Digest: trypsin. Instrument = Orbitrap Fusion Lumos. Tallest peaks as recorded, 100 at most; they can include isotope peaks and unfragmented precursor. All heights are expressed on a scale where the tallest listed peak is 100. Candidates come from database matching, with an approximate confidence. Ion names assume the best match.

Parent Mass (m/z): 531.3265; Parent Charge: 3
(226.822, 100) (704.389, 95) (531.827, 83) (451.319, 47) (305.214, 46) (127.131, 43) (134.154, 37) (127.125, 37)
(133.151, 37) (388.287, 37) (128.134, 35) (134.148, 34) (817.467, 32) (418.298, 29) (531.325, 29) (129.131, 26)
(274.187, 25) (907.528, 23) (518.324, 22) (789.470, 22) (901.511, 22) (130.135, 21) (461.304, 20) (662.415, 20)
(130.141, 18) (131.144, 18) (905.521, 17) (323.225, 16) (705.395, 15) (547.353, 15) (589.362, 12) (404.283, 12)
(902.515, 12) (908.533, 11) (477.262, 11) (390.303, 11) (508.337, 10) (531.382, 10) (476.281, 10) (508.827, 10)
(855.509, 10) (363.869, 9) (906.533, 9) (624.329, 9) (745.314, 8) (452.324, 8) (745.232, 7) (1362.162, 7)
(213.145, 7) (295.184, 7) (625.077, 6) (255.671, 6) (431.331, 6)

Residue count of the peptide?
9 residues in total.

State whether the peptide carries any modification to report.
Yes. To be listed: a TMTpro tag on the N-terminus and a TMTpro tag on K7.

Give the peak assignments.
127.125,tag reporter
127.131,tag reporter
128.134,tag reporter
129.131,tag reporter
130.135,tag reporter
130.141,tag reporter
131.144,tag reporter
133.151,tag reporter
134.148,tag reporter
134.154,tag reporter
305.214,tag ion
404.283,b1
518.324,b2
531.325,precursor^3
589.362,b3
662.415,y3
704.389,b4
705.395,b4 13C
817.467,b5

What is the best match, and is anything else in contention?
1. [TMTpro]-VNADLIK[TMTpro]NP, 0.99

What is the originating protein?
phosphatidylserine decarboxylase (psd, Q6MLZ2), residues 281 to 289.

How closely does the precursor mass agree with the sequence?
Against the calculated m/z of 531.3270, the error is -0.9 ppm.